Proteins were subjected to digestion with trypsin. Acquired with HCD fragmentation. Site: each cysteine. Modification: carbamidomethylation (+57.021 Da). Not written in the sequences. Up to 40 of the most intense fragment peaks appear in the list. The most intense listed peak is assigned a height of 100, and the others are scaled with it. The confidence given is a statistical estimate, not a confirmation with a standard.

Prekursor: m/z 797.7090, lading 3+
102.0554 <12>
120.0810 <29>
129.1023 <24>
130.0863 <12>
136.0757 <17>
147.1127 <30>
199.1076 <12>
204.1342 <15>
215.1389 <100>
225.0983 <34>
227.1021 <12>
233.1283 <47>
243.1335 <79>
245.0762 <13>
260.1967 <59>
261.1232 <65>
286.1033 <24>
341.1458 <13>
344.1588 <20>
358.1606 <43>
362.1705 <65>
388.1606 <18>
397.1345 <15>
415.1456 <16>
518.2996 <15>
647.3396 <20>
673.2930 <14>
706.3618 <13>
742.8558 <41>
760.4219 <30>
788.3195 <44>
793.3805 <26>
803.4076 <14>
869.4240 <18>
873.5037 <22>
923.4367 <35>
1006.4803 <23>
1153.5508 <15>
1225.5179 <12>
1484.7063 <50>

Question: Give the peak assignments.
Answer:
215.1389 → a2
243.1335 → b2
362.1705 → int. TPY
261.1232 → int. PY
260.1967 → y2
1484.7063 → y12
233.1283 → int. PY-28
358.1606 → b3
742.8558 → y12(2+)
923.4367 → y15(2+)
147.1127 → y1
120.0810 → imm. F
793.3805 → y13(2+)
129.1023 → y1-18
1006.4803 → y8
344.1588 → int. TPY-18
869.4240 → y7
136.0757 → imm. Y
1153.5508 → y9
245.0762 → int. ED
706.3618 → y6
102.0554 → imm. E
130.0863 → y1-17
199.1076 → int. TP

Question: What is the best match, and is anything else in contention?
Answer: IEDSTPYTPAYFHYTETDLK
Match confidence: very strong, 99%